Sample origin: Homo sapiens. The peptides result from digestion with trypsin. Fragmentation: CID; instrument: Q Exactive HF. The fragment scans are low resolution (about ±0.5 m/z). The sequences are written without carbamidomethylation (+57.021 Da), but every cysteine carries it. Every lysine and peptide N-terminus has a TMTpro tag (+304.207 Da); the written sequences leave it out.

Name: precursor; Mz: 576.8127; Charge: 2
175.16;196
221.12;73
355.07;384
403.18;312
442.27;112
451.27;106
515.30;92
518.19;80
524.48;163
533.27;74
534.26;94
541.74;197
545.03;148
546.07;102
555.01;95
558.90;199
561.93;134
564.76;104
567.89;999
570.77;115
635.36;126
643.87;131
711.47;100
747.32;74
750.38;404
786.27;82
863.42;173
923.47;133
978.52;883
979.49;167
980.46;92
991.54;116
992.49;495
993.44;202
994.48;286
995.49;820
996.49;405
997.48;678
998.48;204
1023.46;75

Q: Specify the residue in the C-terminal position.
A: R, that is, arginine.

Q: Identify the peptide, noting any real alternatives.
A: {"TQSELDR": "95%"}

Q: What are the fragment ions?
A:
175.16 y1
403.18 y3
515.30 y4-NH3
534.26 b2
567.89 p-H2O²⁺
747.32 y6
750.38 b4
863.42 b5
978.52 b6
979.49 b6 isotope

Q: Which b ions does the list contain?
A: b2, b4, b5 and b6.

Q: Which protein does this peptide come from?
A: HAUS augmin-like complex subunit 4 (HAUS4, Q9H6D7), residues 256 to 262.